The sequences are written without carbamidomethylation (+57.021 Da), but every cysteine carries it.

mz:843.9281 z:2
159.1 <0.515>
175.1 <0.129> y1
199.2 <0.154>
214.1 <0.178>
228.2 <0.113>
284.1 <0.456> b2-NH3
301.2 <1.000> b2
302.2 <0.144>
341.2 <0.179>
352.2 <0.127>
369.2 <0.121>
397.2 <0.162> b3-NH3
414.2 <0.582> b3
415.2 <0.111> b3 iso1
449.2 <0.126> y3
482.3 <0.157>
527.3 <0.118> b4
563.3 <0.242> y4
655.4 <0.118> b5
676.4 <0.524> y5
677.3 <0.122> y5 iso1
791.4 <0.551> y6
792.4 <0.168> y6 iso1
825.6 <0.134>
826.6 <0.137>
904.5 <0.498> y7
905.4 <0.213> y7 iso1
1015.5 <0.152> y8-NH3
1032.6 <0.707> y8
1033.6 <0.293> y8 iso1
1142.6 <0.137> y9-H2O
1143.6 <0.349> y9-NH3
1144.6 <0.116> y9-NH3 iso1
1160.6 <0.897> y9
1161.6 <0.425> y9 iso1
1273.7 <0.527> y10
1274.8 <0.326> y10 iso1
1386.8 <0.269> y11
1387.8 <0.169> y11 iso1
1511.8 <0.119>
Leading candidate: WNLLQQLDLNNCR, 0.99
Modified residues: only the fixed ones
Precursor error: +6.4 ppm
Bonds covered: 10 of 12
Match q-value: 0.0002

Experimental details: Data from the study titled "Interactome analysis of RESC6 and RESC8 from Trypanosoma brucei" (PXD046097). The biological material was derived from Trypanosoma brucei. Enzyme used for proteolysis: trypsin. For these measurements the instrument was Orbitrap Fusion Lumos and fragmentation was done by HCD. Fragments were measured at unit resolution, so match them within 0.5 m/z.